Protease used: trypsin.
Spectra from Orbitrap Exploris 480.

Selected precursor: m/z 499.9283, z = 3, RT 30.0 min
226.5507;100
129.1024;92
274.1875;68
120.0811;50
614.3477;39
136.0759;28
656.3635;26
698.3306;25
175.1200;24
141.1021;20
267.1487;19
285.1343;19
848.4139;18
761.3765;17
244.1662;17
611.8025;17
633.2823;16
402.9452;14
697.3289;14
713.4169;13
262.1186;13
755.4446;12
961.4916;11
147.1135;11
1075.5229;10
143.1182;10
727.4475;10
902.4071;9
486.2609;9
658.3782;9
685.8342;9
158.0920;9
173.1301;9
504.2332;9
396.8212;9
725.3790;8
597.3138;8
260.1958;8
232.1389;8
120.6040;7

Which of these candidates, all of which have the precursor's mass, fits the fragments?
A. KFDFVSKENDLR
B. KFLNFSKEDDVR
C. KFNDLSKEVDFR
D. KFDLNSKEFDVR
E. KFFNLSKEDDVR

The answer is KFFNLSKEDDVR, option E.

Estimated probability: 99%
Identified fragments: y1 (175.12); y2 (274.19); y4 (504.23); y5 (633.28); y6 (761.38); y7 (848.41); y8 (961.49); y9 (1075.52); y10^2 (611.80); y1-NH3 (158.09); F immonium (120.08)